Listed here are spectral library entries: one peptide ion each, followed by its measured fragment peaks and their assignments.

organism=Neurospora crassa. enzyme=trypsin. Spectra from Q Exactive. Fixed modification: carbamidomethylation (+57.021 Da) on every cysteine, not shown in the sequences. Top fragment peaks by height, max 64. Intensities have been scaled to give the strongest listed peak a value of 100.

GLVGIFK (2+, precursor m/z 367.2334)
100.076 2
101.108 1 imm(K)
110.072 3
120.081 30 imm(F)
127.087 1
129.102 23 y1-H2O
130.050 2
130.086 10 y1-NH3
136.075 1
143.118 100 a2
145.097 2
147.113 23 y1
157.097 3 internal VG
159.092 1
170.060 1
171.113 23 b2
173.092 1
175.119 1
183.149 1
184.074 2
185.165 4 internal LV-CO
213.160 1 internal LV
221.129 1
225.159 4
227.176 1
231.149 2
233.165 4 internal IF-CO
239.175 1
242.186 1 a3
259.144 2
261.159 2 internal IF
270.181 16 b3
273.159 2
276.171 9 y2-H2O
277.153 1 y2-NH3
284.196 1
285.192 1
294.181 50 y2
302.220 2
304.166 1
318.181 3 internal GIF
389.254 4 y3-H2O
407.265 5 y3
415.302 4
417.249 1 internal VGIF
429.250 1
464.287 29 y4
545.341 1
562.372 5
563.355 22 y5
Probability: 99%

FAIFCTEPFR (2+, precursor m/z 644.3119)
101.072 10
110.072 56
115.087 13
120.081 100 imm(F)
129.102 34
130.086 21
136.076 25
143.082 16
143.117 9
147.113 34
157.133 24
158.092 7 y1-NH3
159.112 18
169.097 7
171.113 10
173.128 91
175.119 40 y1
183.149 26
185.129 14
187.108 15
191.118 39 a2
197.128 24
199.107 7
199.180 13
201.123 40
211.144 19
217.134 13
219.113 52 b2
227.175 9
233.165 13
235.119 7
242.150 40
245.128 16
253.093 10
258.145 20
260.197 7
272.160 17
282.180 8
355.237 8
356.192 15
357.249 27
373.220 14
402.213 19 y3-NH3
419.239 35 y3
472.287 20
473.284 22
585.372 25
602.373 11
614.308 9
649.329 24 y5
680.799 16
681.300 17
698.456 14
765.850 13
766.351 16
775.335 9
809.360 35 y6
874.402 8
911.527 12
912.532 27
913.537 31
956.428 50 y7
1069.517 13 y8
1085.673 9
Probability: 99%

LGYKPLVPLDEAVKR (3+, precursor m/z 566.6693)
101.071 14
110.072 32
116.071 9
120.081 46
127.087 28
129.066 12
129.102 90
130.065 10
130.086 18
136.076 67 imm(Y)
143.118 24 a2
147.113 32
158.093 14 y1-NH3
159.091 47
169.134 10
171.113 15 b2
173.129 8
175.090 17
175.119 100 y1
183.149 43
187.144 11
196.144 31
197.128 24
201.123 9
211.144 36
214.155 34
215.139 11
217.133 17
224.139 14
228.135 12
242.150 12
244.165 47
245.128 15
251.150 14
310.212 18 internal PLV
326.170 15 internal PLD
366.176 10
370.168 13
387.198 28
460.288 13
464.265 17 y8++
465.791 35
473.320 19 y4
500.284 15
543.291 9
548.262 28
549.252 20
575.316 13
602.365 26 y5
616.316 11
617.308 10
656.375 9
663.344 14
672.408 20 b6
674.383 12
686.459 15
717.389 56 y6
771.476 30 b7
777.388 29
830.472 23 y7
833.525 14
890.474 43
927.526 45 y8
930.576 20
Probability: 99%